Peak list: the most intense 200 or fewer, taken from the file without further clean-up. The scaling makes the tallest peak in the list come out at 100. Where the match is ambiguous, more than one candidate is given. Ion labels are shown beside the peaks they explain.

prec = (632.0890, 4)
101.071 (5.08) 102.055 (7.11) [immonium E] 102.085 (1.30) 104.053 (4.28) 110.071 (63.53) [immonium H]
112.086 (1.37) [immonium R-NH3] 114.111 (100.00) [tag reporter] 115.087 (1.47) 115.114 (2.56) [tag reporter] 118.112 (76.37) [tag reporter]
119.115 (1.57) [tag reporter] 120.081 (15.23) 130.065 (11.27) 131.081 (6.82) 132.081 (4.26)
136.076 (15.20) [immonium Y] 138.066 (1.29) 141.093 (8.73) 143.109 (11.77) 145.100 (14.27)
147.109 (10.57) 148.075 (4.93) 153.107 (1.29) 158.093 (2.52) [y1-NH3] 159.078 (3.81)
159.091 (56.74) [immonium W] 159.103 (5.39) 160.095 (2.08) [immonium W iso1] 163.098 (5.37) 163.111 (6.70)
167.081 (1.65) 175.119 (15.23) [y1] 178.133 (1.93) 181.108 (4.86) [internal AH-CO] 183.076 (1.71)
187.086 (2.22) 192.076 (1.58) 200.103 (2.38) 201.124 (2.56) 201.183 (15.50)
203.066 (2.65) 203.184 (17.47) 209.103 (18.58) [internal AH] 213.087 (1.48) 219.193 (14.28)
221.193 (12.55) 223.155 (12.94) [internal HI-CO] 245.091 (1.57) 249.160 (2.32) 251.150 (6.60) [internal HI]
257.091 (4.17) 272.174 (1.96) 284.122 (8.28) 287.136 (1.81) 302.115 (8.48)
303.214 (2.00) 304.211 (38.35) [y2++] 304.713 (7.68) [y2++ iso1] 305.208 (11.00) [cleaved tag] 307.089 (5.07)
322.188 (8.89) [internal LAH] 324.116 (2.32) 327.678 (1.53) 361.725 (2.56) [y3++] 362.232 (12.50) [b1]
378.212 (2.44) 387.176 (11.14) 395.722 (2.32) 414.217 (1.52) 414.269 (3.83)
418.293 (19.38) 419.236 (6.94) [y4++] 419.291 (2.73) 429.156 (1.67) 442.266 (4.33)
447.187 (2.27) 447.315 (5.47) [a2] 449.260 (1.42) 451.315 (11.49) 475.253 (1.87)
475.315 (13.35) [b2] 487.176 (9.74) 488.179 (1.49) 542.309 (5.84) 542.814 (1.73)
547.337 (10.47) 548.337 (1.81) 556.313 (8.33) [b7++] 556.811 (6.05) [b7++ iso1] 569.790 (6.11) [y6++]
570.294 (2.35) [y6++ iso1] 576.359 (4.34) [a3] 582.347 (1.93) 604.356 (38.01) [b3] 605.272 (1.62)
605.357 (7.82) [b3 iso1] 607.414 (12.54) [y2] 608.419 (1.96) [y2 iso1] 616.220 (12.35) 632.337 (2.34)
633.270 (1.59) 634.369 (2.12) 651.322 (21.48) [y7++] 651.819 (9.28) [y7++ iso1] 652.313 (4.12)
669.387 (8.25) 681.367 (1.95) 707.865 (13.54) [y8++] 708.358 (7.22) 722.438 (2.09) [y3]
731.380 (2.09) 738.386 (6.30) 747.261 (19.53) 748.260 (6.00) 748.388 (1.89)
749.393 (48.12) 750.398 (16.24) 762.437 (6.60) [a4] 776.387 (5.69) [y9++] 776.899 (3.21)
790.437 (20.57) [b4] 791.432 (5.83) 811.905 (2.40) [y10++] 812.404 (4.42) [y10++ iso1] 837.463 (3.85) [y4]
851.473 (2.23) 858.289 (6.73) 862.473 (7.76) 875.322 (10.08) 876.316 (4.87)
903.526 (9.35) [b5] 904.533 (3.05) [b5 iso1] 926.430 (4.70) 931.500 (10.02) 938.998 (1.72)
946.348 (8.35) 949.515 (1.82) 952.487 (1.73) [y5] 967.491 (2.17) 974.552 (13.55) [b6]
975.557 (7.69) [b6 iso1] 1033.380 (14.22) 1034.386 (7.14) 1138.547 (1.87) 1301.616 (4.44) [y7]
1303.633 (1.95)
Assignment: (itraq8)-GLEWLAHIYWDDDK(itraq8)R, probability 0.99
Molecular formula: C103[13C]14H173N29[15N]2O31
Theoretical neutral mass: 2524.3324 Da
Bond coverage: 14 of 14
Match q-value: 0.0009
Precursor neutral mass: 2524.327 Da
Stretches of unproven order: none

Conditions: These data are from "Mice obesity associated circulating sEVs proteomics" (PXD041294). Sample conditions: organism: Mus musculus; strain: C57BL/6; material: circulating small extracellular vesicles from blood; extract: ultracentrifugation-purified small extracellular vesicles, tryptic peptides; diet: control diet and high fat diet samples mixed (iTRAQ). Proteins were subjected to digestion with trypsin. MS used: Q Exactive.